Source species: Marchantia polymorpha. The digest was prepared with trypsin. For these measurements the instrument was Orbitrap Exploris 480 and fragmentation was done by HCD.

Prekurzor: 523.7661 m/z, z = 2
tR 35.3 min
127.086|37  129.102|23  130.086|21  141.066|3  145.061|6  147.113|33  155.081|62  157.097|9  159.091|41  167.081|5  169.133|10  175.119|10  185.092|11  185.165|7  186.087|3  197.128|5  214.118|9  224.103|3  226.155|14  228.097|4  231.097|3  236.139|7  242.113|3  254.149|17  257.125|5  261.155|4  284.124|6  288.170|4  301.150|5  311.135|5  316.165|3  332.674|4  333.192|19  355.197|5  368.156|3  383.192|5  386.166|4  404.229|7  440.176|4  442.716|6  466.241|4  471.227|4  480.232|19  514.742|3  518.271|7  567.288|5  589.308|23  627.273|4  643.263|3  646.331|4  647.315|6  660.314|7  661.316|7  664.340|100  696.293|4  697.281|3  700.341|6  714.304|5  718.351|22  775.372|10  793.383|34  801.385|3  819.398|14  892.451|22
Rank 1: GPVEPTYQR
Match confidence: almost certain, 99%
Modified residues: none
Calculated monoisotopic mass: 1045.5193 Da
Precursor mass error: -1.5 ppm
Intensity explained: 47%
Bonds covered: 6 of 8
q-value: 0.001
From protein: dynamin GTPase (AXG93_1838s1110, A0A176WGT2)
Location: 749-757
Observed mass: 1045.518 Da
Termini: one end was not made by the enzyme
Order not shown by the fragments: G1-P2, Y7-Q8
Matched peaks: a2 at 127.086; b2 at 155.081; internal PV-CO at 169.133; y1 at 175.119; internal PV at 197.128; a3 at 226.155; b3-H2O at 236.139; b3 at 254.149; y5++ at 332.674; a4 at 355.197; b4 at 383.192; y3 at 466.241; y4 at 567.288; y5-H2O at 646.331; y5-NH3 at 647.315; y5 at 664.340; y6-H2O at 775.372; y6 at 793.383; y7 at 892.451